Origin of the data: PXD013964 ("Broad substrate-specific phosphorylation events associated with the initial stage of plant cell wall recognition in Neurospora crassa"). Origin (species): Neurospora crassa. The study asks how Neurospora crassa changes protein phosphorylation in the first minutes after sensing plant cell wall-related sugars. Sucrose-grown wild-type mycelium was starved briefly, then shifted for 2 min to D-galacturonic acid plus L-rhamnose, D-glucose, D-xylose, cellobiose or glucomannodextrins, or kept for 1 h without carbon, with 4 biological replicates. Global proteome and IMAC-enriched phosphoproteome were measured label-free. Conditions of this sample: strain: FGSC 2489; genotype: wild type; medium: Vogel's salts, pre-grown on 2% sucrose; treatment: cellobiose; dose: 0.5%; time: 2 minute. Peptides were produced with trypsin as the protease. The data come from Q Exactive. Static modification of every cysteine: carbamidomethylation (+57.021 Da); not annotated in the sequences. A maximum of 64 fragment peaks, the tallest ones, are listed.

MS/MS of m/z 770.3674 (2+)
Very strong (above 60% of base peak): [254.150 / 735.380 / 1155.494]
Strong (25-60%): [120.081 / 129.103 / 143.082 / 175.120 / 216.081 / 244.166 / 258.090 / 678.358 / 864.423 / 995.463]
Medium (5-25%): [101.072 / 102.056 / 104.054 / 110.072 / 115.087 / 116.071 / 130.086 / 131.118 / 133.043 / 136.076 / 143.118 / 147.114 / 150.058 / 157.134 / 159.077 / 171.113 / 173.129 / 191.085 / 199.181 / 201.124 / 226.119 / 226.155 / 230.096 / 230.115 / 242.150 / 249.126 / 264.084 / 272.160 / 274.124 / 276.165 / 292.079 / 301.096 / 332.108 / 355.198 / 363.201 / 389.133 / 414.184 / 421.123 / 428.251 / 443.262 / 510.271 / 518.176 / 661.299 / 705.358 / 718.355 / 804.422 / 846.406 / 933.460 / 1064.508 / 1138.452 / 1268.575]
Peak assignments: 175.120 (y1) | 276.165 (y2) | 363.201 (y3) | 510.271 (y4) | 678.358 (y6) | 735.380 (y7) | 864.423 (y8) | 995.463 (y9) | 1155.494 (y10) | 1268.575 (y11) | 159.077 (b2) | 272.160 (b3) | 718.355 (y7-NH3) | 846.406 (y8-H2O) | 1138.452 (y10-NH3) | 254.150 (b3-H2O) | 244.166 (a3) | 226.119 (int GPA) | 264.084 (int CM-CO) | 274.124 (int IC) | 292.079 (int CM) | 421.123 (int CME) | 102.056 (immonium E) | 104.054 (immonium M) | 120.081 (immonium F) | 133.043 (immonium C(cam))
First choice: GTIICMEGPAFSTR
P(correct): 99%
Could also be: none close
Calculated monoisotopic mass: 1538.7221 Da
Bonds covered: 11 of 13
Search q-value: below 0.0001
From protein: S-methyl-5'-thioadenosine phosphorylase (NCU03963, Q7RZA5)
Location: 168-181
Protein's organism: Neurospora crassa
Observed mass: 1538.720 Da